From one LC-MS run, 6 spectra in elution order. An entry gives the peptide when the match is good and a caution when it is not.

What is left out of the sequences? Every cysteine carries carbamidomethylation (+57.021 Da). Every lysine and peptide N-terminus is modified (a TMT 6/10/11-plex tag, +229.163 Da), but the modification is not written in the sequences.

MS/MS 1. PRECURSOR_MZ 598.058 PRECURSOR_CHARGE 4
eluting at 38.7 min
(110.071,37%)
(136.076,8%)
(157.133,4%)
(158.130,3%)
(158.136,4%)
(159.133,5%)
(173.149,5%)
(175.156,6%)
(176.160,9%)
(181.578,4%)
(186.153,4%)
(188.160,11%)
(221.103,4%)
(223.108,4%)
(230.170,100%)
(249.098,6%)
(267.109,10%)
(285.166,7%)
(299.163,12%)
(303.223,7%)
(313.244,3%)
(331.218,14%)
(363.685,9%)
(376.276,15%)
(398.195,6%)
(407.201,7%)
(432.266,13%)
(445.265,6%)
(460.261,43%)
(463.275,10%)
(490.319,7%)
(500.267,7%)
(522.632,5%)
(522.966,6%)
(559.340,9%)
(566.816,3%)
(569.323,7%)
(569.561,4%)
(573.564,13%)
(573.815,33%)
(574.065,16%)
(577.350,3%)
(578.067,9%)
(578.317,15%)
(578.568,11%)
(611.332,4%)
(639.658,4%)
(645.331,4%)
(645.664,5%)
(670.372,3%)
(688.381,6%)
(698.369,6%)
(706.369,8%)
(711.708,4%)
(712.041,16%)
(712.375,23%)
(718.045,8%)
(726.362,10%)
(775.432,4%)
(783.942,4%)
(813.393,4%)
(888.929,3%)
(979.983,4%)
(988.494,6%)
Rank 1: TEHESYNRKES(ph)NK
Match confidence: 60%
Also possible: TEHESY(ph)NRKESNK (25%); TEHES(ph)YNRKESNK (10%)
Precursor neutral mass: 2388.203 Da
Ions assigned (top candidate):
(110.071,37%) (immonium H)
(136.076,8%) (immonium Y)
(157.133,4%) (unassigned)
(158.130,3%) (unassigned)
(158.136,4%) (unassigned)
(159.133,5%) (unassigned)
(173.149,5%) (unassigned)
(175.156,6%) (unassigned)
(176.160,9%) (unassigned)
(181.578,4%) (unassigned)
(186.153,4%) (unassigned)
(188.160,11%) (unassigned)
(221.103,4%) (unassigned)
(223.108,4%) (unassigned)
(230.170,100%) (tag ion)
(249.098,6%) (unassigned)
(267.109,10%) (unassigned)
(285.166,7%) (unassigned)
(299.163,12%) (b3 2+)
(303.223,7%) (a1)
(313.244,3%) (unassigned)
(331.218,14%) (b1)
(363.685,9%) (b4 2+)
(376.276,15%) (y1)
(398.195,6%) (b5-H2O 2+)
(407.201,7%) (b5 2+)
(432.266,13%) (a2)
(445.265,6%) (unassigned)
(460.261,43%) (b2)
(463.275,10%) (unassigned)
(490.319,7%) (y2)
(500.267,7%) (unassigned)
(522.632,5%) (unassigned)
(522.966,6%) (unassigned)
(559.340,9%) (y3-H3PO4)
(566.816,3%) (unassigned)
(569.323,7%) (a3)
(569.561,4%) (unassigned)
(573.564,13%) (parent-H3PO4 4+)
(573.815,33%) (parent-H3PO4 4+ isotope)
(574.065,16%) (parent-H3PO4 4+ 2nd isotope)
(577.350,3%) (unassigned)
(578.067,9%) (unassigned)
(578.317,15%) (unassigned)
(578.568,11%) (unassigned)
(611.332,4%) (unassigned)
(639.658,4%) (unassigned)
(645.331,4%) (unassigned)
(645.664,5%) (unassigned)
(670.372,3%) (unassigned)
(688.381,6%) (y4-H3PO4)
(698.369,6%) (a4)
(706.369,8%) (unassigned)
(711.708,4%) (unassigned)
(712.041,16%) (unassigned)
(712.375,23%) (unassigned)
(718.045,8%) (unassigned)
(726.362,10%) (b4)
(775.432,4%) (unassigned)
(783.942,4%) (unassigned)
(813.393,4%) (b5)
(888.929,3%) (unassigned)
(979.983,4%) (unassigned)
(988.494,6%) (unassigned)

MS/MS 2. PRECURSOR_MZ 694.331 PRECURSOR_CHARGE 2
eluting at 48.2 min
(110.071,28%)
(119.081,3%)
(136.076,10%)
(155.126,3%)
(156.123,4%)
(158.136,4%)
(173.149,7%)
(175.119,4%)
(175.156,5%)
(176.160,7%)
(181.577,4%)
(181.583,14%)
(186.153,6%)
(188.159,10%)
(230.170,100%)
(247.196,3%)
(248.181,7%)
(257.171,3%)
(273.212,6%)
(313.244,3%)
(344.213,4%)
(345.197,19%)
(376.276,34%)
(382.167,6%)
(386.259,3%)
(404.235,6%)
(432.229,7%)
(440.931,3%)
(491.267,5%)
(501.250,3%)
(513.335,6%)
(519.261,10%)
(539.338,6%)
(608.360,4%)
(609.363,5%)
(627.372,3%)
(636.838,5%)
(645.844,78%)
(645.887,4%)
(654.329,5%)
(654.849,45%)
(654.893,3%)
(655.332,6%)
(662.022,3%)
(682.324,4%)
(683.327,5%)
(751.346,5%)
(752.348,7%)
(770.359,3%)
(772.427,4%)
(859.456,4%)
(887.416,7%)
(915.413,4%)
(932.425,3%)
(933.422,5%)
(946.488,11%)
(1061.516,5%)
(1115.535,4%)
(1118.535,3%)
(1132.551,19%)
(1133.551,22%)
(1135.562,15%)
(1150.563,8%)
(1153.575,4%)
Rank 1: DSSYS(ph)YK
Match confidence: 99%
Also possible: -
Mods: phosphorylation on S5
Chemical formula: C53[13C]8H93N10[15N]2O22P
Bonds covered: 6 of 6
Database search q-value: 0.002
Precursor neutral mass: 1386.647 Da
Ions assigned:
(110.071,28%) (unassigned)
(119.081,3%) (unassigned)
(136.076,10%) (immonium Y)
(155.126,3%) (unassigned)
(156.123,4%) (unassigned)
(158.136,4%) (unassigned)
(173.149,7%) (unassigned)
(175.119,4%) (unassigned)
(175.156,5%) (unassigned)
(176.160,7%) (unassigned)
(181.577,4%) (unassigned)
(181.583,14%) (unassigned)
(186.153,6%) (unassigned)
(188.159,10%) (unassigned)
(230.170,100%) (tag ion)
(247.196,3%) (unassigned)
(248.181,7%) (unassigned)
(257.171,3%) (unassigned)
(273.212,6%) (unassigned)
(313.244,3%) (unassigned)
(344.213,4%) (unassigned)
(345.197,19%) (b1)
(376.276,34%) (y1)
(382.167,6%) (unassigned)
(386.259,3%) (unassigned)
(404.235,6%) (a2)
(432.229,7%) (b2)
(440.931,3%) (unassigned)
(491.267,5%) (a3)
(501.250,3%) (b3-H2O)
(513.335,6%) (unassigned)
(519.261,10%) (b3)
(539.338,6%) (y2)
(608.360,4%) (y3-H3PO4)
(609.363,5%) (unassigned)
(627.372,3%) (unassigned)
(636.838,5%) (unassigned)
(645.844,78%) (unassigned)
(645.887,4%) (unassigned)
(654.329,5%) (a4)
(654.849,45%) (unassigned)
(654.893,3%) (unassigned)
(655.332,6%) (unassigned)
(662.022,3%) (unassigned)
(682.324,4%) (b4)
(683.327,5%) (unassigned)
(751.346,5%) (b5-H3PO4)
(752.348,7%) (unassigned)
(770.359,3%) (unassigned)
(772.427,4%) (unassigned)
(859.456,4%) (unassigned)
(887.416,7%) (unassigned)
(915.413,4%) (unassigned)
(932.425,3%) (unassigned)
(933.422,5%) (unassigned)
(946.488,11%) (unassigned)
(1061.516,5%) (unassigned)
(1115.535,4%) (unassigned)
(1118.535,3%) (unassigned)
(1132.551,19%) (unassigned)
(1133.551,22%) (unassigned)
(1135.562,15%) (unassigned)
(1150.563,8%) (unassigned)
(1153.575,4%) (unassigned)

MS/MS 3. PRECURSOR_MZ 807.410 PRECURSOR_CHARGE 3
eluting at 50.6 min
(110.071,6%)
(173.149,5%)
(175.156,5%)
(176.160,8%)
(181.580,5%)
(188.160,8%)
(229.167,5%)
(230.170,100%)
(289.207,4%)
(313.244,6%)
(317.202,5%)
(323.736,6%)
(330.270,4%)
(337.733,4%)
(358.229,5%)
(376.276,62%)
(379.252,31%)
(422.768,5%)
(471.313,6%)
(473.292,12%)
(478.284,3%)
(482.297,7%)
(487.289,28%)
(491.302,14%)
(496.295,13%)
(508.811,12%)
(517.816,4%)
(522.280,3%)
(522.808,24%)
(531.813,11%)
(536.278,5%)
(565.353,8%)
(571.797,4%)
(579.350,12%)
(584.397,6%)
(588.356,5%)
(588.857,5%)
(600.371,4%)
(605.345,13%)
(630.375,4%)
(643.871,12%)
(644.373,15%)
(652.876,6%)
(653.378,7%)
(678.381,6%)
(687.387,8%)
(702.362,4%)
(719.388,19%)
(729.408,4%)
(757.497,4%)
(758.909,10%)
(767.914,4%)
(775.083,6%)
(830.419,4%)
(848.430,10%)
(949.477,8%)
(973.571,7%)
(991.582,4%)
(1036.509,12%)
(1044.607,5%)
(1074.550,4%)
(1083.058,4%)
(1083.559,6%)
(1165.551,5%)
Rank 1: SKT(ph)SEALESTENNDK
Match confidence: 90%
Also possible: SKTS(ph)EALESTENNDK (5%)
Mods: phosphorylation on T3
Chemical formula: C89[13C]12H170N22[15N]3O40P
Bonds covered: 12 of 14
Precursor neutral mass: 2419.208 Da
Ions assigned (top candidate):
(110.071,6%) (unassigned)
(173.149,5%) (unassigned)
(175.156,5%) (unassigned)
(176.160,8%) (unassigned)
(181.580,5%) (unassigned)
(188.160,8%) (unassigned)
(229.167,5%) (unassigned)
(230.170,100%) (tag ion)
(289.207,4%) (a1)
(313.244,6%) (unassigned)
(317.202,5%) (b1)
(323.736,6%) (unassigned)
(330.270,4%) (unassigned)
(337.733,4%) (b2 2+)
(358.229,5%) (unassigned)
(376.276,62%) (y1)
(379.252,31%) (b3-H3PO4 2+)
(422.768,5%) (b4-H3PO4 2+)
(471.313,6%) (unassigned)
(473.292,12%) (y2-H2O)
(478.284,3%) (unassigned)
(482.297,7%) (unassigned)
(487.289,28%) (b5-H3PO4 2+)
(491.302,14%) (y2)
(496.295,13%) (unassigned)
(508.811,12%) (unassigned)
(517.816,4%) (unassigned)
(522.280,3%) (unassigned)
(522.808,24%) (b6-H3PO4 2+)
(531.813,11%) (unassigned)
(536.278,5%) (b5 2+)
(565.353,8%) (unassigned)
(571.797,4%) (b6 2+)
(579.350,12%) (b7-H3PO4 2+)
(584.397,6%) (unassigned)
(588.356,5%) (unassigned)
(588.857,5%) (unassigned)
(600.371,4%) (unassigned)
(605.345,13%) (y3)
(630.375,4%) (unassigned)
(643.871,12%) (b8-H3PO4 2+)
(644.373,15%) (b8-H3PO4 2+ isotope)
(652.876,6%) (unassigned)
(653.378,7%) (unassigned)
(678.381,6%) (unassigned)
(687.387,8%) (b9-H3PO4 2+)
(702.362,4%) (y4-NH3)
(719.388,19%) (y4)
(729.408,4%) (unassigned)
(757.497,4%) (b3-H3PO4)
(758.909,10%) (unassigned)
(767.914,4%) (unassigned)
(775.083,6%) (unassigned)
(830.419,4%) (y5-H2O)
(848.430,10%) (y5)
(949.477,8%) (y6)
(973.571,7%) (b5-H3PO4)
(991.582,4%) (unassigned)
(1036.509,12%) (y7)
(1044.607,5%) (b6-H3PO4)
(1074.550,4%) (unassigned)
(1083.058,4%) (unassigned)
(1083.559,6%) (unassigned)
(1165.551,5%) (y8)

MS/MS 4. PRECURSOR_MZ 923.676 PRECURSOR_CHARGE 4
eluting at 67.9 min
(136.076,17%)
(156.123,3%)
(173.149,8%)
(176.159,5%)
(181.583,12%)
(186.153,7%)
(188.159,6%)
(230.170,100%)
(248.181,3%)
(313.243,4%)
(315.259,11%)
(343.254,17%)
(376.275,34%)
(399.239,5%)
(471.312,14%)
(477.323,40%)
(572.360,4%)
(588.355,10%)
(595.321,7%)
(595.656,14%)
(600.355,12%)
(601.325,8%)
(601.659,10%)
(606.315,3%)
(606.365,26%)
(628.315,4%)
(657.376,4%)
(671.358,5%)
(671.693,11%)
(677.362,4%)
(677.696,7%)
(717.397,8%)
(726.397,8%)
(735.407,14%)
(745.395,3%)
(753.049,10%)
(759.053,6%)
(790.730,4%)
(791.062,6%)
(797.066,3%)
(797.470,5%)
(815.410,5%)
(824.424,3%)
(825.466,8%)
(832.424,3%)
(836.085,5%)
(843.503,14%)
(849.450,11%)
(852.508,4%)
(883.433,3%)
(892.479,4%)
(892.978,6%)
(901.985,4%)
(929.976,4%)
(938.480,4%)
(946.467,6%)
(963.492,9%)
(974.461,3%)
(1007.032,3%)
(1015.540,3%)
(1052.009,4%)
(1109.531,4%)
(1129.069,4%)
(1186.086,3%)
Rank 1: LQEGS(ph)VCRS(ph)TKDIDEDNYNNEETK
Match confidence: 35%
Also possible: LQEGS(ph)VCRSTKDIDEDNY(ph)NNEETK (30%); LQEGS(ph)VCRST(ph)KDIDEDNYNNEETK (20%); LQEGSVCRS(ph)TKDIDEDNY(ph)NNEETK (5%)
Precursor neutral mass: 3690.675 Da
Ions assigned (top candidate):
(136.076,17%) (immonium Y)
(156.123,3%) (unassigned)
(173.149,8%) (unassigned)
(176.159,5%) (unassigned)
(181.583,12%) (unassigned)
(186.153,7%) (unassigned)
(188.159,6%) (unassigned)
(230.170,100%) (tag ion)
(248.181,3%) (unassigned)
(313.243,4%) (unassigned)
(315.259,11%) (a1)
(343.254,17%) (b1)
(376.275,34%) (y1)
(399.239,5%) (unassigned)
(471.312,14%) (b2)
(477.323,40%) (y2)
(572.360,4%) (a3)
(588.355,10%) (y3-H2O)
(595.321,7%) (unassigned)
(595.656,14%) (unassigned)
(600.355,12%) (b3)
(601.325,8%) (unassigned)
(601.659,10%) (unassigned)
(606.315,3%) (unassigned)
(606.365,26%) (y3)
(628.315,4%) (unassigned)
(657.376,4%) (b4)
(671.358,5%) (unassigned)
(671.693,11%) (unassigned)
(677.362,4%) (unassigned)
(677.696,7%) (unassigned)
(717.397,8%) (y4-H2O)
(726.397,8%) (b5-H3PO4)
(735.407,14%) (y4)
(745.395,3%) (unassigned)
(753.049,10%) (unassigned)
(759.053,6%) (unassigned)
(790.730,4%) (unassigned)
(791.062,6%) (unassigned)
(797.066,3%) (unassigned)
(797.470,5%) (unassigned)
(815.410,5%) (unassigned)
(824.424,3%) (unassigned)
(825.466,8%) (b6-H3PO4)
(832.424,3%) (y5-NH3)
(836.085,5%) (unassigned)
(843.503,14%) (unassigned)
(849.450,11%) (y5)
(852.508,4%) (unassigned)
(883.433,3%) (unassigned)
(892.479,4%) (unassigned)
(892.978,6%) (unassigned)
(901.985,4%) (unassigned)
(929.976,4%) (unassigned)
(938.480,4%) (unassigned)
(946.467,6%) (y6-NH3)
(963.492,9%) (y6)
(974.461,3%) (unassigned)
(1007.032,3%) (unassigned)
(1015.540,3%) (unassigned)
(1052.009,4%) (unassigned)
(1109.531,4%) (y7-NH3)
(1129.069,4%) (unassigned)
(1186.086,3%) (unassigned)

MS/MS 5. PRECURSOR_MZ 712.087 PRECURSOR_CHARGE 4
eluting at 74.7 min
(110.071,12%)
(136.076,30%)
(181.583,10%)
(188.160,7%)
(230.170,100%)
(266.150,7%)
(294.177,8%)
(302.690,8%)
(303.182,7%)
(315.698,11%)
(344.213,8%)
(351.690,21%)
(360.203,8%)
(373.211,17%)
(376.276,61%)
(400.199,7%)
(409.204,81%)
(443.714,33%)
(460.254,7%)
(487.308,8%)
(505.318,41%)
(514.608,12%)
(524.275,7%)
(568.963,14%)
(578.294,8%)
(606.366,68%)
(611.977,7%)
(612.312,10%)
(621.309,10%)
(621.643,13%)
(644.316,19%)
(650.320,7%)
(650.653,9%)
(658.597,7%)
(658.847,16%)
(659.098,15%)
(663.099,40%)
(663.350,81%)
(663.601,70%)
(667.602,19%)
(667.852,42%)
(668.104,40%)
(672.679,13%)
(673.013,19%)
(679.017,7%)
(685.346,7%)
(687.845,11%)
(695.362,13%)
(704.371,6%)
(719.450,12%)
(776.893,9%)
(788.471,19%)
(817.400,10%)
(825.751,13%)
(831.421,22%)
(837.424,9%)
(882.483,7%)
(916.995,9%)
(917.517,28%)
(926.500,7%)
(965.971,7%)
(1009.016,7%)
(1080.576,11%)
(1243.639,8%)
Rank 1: NSRDDS(ph)YKYYES(ph)ITEK
Match confidence: 95%
Also possible: -
Mods: phosphorylation on S6 and phosphorylation on S12
Chemical formula: C110[13C]12H190N25[15N]3O45P2
Bonds covered: 8 of 15
Precursor neutral mass: 2844.319 Da
Ions assigned:
(110.071,12%) (unassigned)
(136.076,30%) (immonium Y)
(181.583,10%) (unassigned)
(188.160,7%) (unassigned)
(230.170,100%) (tag ion)
(266.150,7%) (unassigned)
(294.177,8%) (b3 2+)
(302.690,8%) (unassigned)
(303.182,7%) (unassigned)
(315.698,11%) (unassigned)
(344.213,8%) (b1)
(351.690,21%) (b4 2+)
(360.203,8%) (unassigned)
(373.211,17%) (unassigned)
(376.276,61%) (y1)
(400.199,7%) (b5-H2O 2+)
(409.204,81%) (b5 2+)
(443.714,33%) (b6-H3PO4 2+)
(460.254,7%) (unassigned)
(487.308,8%) (y2-H2O)
(505.318,41%) (y2)
(514.608,12%) (unassigned)
(524.275,7%) (unassigned)
(568.963,14%) (unassigned)
(578.294,8%) (unassigned)
(606.366,68%) (y3)
(611.977,7%) (unassigned)
(612.312,10%) (unassigned)
(621.309,10%) (unassigned)
(621.643,13%) (unassigned)
(644.316,19%) (unassigned)
(650.320,7%) (unassigned)
(650.653,9%) (unassigned)
(658.597,7%) (unassigned)
(658.847,16%) (unassigned)
(659.098,15%) (unassigned)
(663.099,40%) (unassigned)
(663.350,81%) (unassigned)
(663.601,70%) (unassigned)
(667.602,19%) (unassigned)
(667.852,42%) (unassigned)
(668.104,40%) (unassigned)
(672.679,13%) (unassigned)
(673.013,19%) (unassigned)
(679.017,7%) (unassigned)
(685.346,7%) (b4-NH3)
(687.845,11%) (unassigned)
(695.362,13%) (unassigned)
(704.371,6%) (unassigned)
(719.450,12%) (y4)
(776.893,9%) (unassigned)
(788.471,19%) (y5-H3PO4)
(817.400,10%) (b5)
(825.751,13%) (unassigned)
(831.421,22%) (unassigned)
(837.424,9%) (unassigned)
(882.483,7%) (y10-H3PO4 2+)
(916.995,9%) (unassigned)
(917.517,28%) (y6-H3PO4)
(926.500,7%) (unassigned)
(965.971,7%) (unassigned)
(1009.016,7%) (unassigned)
(1080.576,11%) (y7-H3PO4)
(1243.639,8%) (y8-H3PO4)

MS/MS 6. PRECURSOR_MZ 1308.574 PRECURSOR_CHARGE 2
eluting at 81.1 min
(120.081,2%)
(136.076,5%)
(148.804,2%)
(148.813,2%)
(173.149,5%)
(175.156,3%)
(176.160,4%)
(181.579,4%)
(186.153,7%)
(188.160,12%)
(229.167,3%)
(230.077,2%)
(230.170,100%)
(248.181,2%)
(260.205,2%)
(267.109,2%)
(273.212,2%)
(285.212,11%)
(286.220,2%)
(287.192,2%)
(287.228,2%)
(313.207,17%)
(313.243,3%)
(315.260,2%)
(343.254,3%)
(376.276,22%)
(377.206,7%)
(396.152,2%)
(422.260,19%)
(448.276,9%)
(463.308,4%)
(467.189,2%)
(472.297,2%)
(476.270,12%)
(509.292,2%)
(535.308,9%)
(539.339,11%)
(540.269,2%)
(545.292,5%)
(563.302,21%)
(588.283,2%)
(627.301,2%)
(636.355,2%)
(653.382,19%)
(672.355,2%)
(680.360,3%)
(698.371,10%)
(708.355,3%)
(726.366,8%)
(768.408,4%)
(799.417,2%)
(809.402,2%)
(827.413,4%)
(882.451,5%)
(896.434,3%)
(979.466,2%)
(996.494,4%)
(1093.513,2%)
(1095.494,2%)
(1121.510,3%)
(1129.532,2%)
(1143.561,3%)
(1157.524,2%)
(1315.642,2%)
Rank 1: M(ox)YSY(ph)TSNEATFNNDNYK
Match confidence: 40%
Also possible: M(ox)YSYTS(ph)NEATFNNDNYK (30%); M(ox)YSYT(ph)SNEATFNNDNYK (25%)
Precursor neutral mass: 2615.133 Da
Ions assigned (top candidate):
(120.081,2%) (immonium F)
(136.076,5%) (immonium Y)
(148.804,2%) (unassigned)
(148.813,2%) (unassigned)
(173.149,5%) (unassigned)
(175.156,3%) (unassigned)
(176.160,4%) (unassigned)
(181.579,4%) (unassigned)
(186.153,7%) (unassigned)
(188.160,12%) (unassigned)
(229.167,3%) (unassigned)
(230.077,2%) (unassigned)
(230.170,100%) (tag ion)
(248.181,2%) (unassigned)
(260.205,2%) (unassigned)
(267.109,2%) (unassigned)
(273.212,2%) (unassigned)
(285.212,11%) (unassigned)
(286.220,2%) (unassigned)
(287.192,2%) (unassigned)
(287.228,2%) (unassigned)
(313.207,17%) (unassigned)
(313.243,3%) (unassigned)
(315.260,2%) (unassigned)
(343.254,3%) (unassigned)
(376.276,22%) (y1)
(377.206,7%) (b1)
(396.152,2%) (unassigned)
(422.260,19%) (unassigned)
(448.276,9%) (unassigned)
(463.308,4%) (unassigned)
(467.189,2%) (unassigned)
(472.297,2%) (unassigned)
(476.270,12%) (b2-CH4SO)
(509.292,2%) (unassigned)
(535.308,9%) (unassigned)
(539.339,11%) (y2)
(540.269,2%) (b2)
(545.292,5%) (unassigned)
(563.302,21%) (b3-CH4SO)
(588.283,2%) (unassigned)
(627.301,2%) (b3)
(636.355,2%) (y3-NH3)
(653.382,19%) (y3)
(672.355,2%) (unassigned)
(680.360,3%) (unassigned)
(698.371,10%) (unassigned)
(708.355,3%) (unassigned)
(726.366,8%) (unassigned)
(768.408,4%) (y4)
(799.417,2%) (unassigned)
(809.402,2%) (unassigned)
(827.413,4%) (unassigned)
(882.451,5%) (y5)
(896.434,3%) (unassigned)
(979.466,2%) (y6-NH3)
(996.494,4%) (y6)
(1093.513,2%) (unassigned)
(1095.494,2%) (unassigned)
(1121.510,3%) (unassigned)
(1129.532,2%) (unassigned)
(1143.561,3%) (y7)
(1157.524,2%) (unassigned)
(1315.642,2%) (y9)

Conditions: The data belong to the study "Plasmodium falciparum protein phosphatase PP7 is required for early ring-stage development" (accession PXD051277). The sample comes from Plasmodium falciparum 3D7. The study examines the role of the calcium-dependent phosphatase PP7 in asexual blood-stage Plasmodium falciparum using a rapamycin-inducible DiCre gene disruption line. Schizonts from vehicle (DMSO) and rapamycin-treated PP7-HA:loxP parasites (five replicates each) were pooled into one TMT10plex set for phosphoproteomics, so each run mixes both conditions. Sample details: strain: 3D7 DiCre PP7-HA:loxP; material: schizonts (saponin-lysed parasite pellet); medium: RPMI 1640 with Albumax II in human erythrocytes; extract: SMOAC phosphopeptide enrichment, basic reversed-phase fractionation; tmt channels: vehicle (DMSO) vs rapamycin-induced PP7 disruption, 5 each; fraction: fraction 4. The protease here was trypsin. Instrument: Orbitrap Eclipse (fragmentation by HCD).